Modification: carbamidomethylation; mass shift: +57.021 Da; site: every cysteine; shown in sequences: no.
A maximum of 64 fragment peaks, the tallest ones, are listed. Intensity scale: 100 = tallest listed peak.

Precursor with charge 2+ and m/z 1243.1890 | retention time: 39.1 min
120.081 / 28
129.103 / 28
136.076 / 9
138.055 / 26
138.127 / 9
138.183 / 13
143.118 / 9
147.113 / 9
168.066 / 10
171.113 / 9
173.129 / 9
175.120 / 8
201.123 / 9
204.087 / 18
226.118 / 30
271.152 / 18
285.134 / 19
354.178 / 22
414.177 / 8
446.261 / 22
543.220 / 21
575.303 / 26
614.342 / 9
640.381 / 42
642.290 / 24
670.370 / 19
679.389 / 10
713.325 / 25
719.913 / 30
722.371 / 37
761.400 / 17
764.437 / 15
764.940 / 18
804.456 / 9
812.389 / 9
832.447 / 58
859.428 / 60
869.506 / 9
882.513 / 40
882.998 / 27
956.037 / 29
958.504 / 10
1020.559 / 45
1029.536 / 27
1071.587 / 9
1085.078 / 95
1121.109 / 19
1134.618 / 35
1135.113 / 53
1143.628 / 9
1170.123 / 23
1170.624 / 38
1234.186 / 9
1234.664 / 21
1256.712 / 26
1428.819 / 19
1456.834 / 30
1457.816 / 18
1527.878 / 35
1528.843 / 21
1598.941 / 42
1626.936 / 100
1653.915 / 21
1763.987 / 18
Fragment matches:
ion	m/z
b15	1626.94
b19++	1085.08
y7	859.43
b7	832.45
b20++ 13C	1135.11
b18++	1020.56
a15	1598.94
b16++	882.51
b21++ 13C	1170.62
y6	722.37
b14	1527.88
b20++	1134.62
b13	1456.83
b13-H2O++	719.91
b17++	956.04
imm. F	120.08
y1-H2O	129.10
y9	1029.54
y5	575.30
b11	1256.71
b21++	1170.12
y4	446.26
y15	1653.92
p-NH3++	1234.66
int(HFEE)	543.22
int(HF)	285.13
b12-H2O++	670.37
b14++ 13C	764.94
b2	271.15
b16	1763.99
b6	761.40
b14++	764.44
b12++	679.39
y8	958.50
b10	1143.63
y2-NH3	201.12
y1	147.11
a7	804.46
int(VA)	171.11
int(VA-CO)	143.12
p-H2O++	1234.19
b5	614.34
int(HFE)	414.18
First choice: RNPFVFAPTLLTVAVHFEEVAK
How sure: 99%
PTMs: none; Elemental formula: C118H181N29O30; Precursor mass error: +4.2 ppm; Explained intensity: 76%; From protein: Afamin (AFM, P43652); Protein's organism: Homo sapiens; Observed mass: 2484.363 Da; Order not shown by the fragments: R1-N2, P3-V5, P8-L10

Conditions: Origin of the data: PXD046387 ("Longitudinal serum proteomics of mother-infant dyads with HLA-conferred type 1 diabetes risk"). The sample was sourced from Homo sapiens. Conditions of this sample: material: serum; clinical group: HLA-conferred type 1 diabetes risk. The digesting enzyme was trypsin. The instrument in this experiment was Q Exactive HF; ions were fragmented by HCD.